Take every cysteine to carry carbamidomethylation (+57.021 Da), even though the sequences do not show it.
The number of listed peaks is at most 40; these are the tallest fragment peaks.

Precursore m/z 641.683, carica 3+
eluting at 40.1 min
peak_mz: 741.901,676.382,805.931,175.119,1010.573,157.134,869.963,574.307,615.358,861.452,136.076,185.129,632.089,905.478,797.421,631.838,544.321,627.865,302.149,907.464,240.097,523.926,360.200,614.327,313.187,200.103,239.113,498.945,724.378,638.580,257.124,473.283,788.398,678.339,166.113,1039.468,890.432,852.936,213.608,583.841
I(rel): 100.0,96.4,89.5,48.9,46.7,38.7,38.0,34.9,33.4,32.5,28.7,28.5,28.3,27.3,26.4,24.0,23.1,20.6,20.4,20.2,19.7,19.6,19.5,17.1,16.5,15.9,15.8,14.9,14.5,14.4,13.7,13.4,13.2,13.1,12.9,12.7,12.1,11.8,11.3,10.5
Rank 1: LAQQMANRPAVQAALGQR (confident, 99%)
Mods: none
Formula: C80H139N29O24S
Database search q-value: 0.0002
Source protein: Chromatin target of PRMT1 protein C-terminal domain-containing protein (DPMN_007479, A0A9D4MUE1)
Location: 55-72
Observed mass: 1922.027 Da
Annotation: 157.134 a2 | 175.119 y1 | 185.129 b2 | 200.103 AQ internal | 257.124 QQ internal | 313.187 b3 | 360.200 y3 | 473.283 y4 | 544.321 y5 | 583.841 y11(2+) | 615.358 y6 | 676.382 y13(2+) | 741.901 y14(2+) | 797.421 y15-NH3(2+) | 805.931 y15(2+) | 861.452 y16-NH3(2+) | 869.963 y16(2+) | 905.478 y17(2+) | 1010.573 y10

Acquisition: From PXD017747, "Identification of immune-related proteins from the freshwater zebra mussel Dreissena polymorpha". Material from Dreissena polymorpha was analysed. The proteins were cleaved with trypsin. Acquisition instrument: Q Exactive HF.